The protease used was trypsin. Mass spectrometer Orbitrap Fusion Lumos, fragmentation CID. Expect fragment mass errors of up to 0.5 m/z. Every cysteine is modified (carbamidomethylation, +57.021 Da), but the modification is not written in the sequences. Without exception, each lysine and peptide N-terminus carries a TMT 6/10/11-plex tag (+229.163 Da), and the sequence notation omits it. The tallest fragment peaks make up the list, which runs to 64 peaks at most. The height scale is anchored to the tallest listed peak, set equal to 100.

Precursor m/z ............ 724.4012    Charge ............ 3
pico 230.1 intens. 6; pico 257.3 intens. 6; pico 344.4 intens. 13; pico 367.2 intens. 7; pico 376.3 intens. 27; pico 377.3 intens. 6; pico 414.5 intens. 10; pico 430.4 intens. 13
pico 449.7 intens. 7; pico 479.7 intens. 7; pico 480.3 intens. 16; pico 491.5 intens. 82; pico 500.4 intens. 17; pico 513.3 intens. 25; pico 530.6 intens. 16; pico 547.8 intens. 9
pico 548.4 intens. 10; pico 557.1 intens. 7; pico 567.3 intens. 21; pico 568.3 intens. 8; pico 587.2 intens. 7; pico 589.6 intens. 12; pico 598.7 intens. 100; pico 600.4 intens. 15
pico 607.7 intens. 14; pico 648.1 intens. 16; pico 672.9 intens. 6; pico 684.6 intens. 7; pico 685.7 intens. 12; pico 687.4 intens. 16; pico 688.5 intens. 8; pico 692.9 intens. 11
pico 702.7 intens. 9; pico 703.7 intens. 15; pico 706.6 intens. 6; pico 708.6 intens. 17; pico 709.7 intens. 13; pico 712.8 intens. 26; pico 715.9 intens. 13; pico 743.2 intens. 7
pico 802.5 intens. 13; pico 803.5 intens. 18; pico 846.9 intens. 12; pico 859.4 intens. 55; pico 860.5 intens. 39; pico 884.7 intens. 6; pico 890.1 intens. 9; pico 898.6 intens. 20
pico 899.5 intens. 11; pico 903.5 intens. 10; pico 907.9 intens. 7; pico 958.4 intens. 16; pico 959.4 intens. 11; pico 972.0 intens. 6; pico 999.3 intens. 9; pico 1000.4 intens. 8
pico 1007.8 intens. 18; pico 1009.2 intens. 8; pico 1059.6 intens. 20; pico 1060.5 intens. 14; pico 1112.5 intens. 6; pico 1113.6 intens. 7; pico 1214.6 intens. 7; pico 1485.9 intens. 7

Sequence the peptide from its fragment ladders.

For the precursor at m/z 724.4012 in charge state 3+, the neutral mass is 2170.182 Da.

y ladder, starting at 19.018 for water plus a proton, read from the C-terminus:
y1 376.3: +357.3 = K(+229.16)
y2 513.3: +137.0 = H
y3 600.4: +87.1 = S
y4 687.4: +87.0 = S
y5 802.5: +115.1 = D
y6 859.4: +56.9 = G
y7 958.4: +99.0 = V
y8 1059.6: +101.2 = T
What remains between the final y ion and the whole peptide (MH+)? 1111.6 = an unassigned stretch

b series, N-terminal residue first, counted from a proton (1.007):
b1 367.2: +366.2 = H with the terminal +229.16
b2 480.3: +113.1 = L/I
b3 567.3: +87.0 = S
b 1112.5: +545.2 = an unassigned stretch

From these steps alone: HLS<gap 545.2>TVGDSSHK. Each L may be isoleucine.

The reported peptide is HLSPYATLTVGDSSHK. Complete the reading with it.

- PYATL: calculated 545.285, observed 545.2
Total: 2170.179 Da calculated, 2170.182 Da from the precursor.

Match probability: 0.99
Marked peaks: y1 = 376.3 | y2 = 513.3 | y2^2 = 257.3 | y3 = 600.4 | y4 = 687.4 | y4^2 = 344.4 | y5 = 802.5 | y6 = 859.4 | y6^2 = 430.4 | y7 = 958.4 | y7^2 = 479.7 | y8 = 1059.6 | y8^2 = 530.6 | y11^2 = 672.9 | y14^2 = 846.9 | b1 = 367.2 | b2 = 480.3 | b3 = 567.3 | b5^2 = 414.5 | b6^2 = 449.7 | b7^2 = 500.4 | b8 = 1112.5 | b8^2 = 557.1 | b9^2 = 607.7 | b11^2 = 685.7 | b12^2 = 743.2 | b7-18^2 = 491.5 | b8-18^2 = 547.8 | b10-18^2 = 648.1 | b15^2 or b6 = 898.6 | y1 iso1 = 377.3 | b3 iso1 = 568.3 | y4 iso1 = 688.5 | y6 iso1 = 860.5 | y7 iso1 = 959.4 | y8 iso1 = 1060.5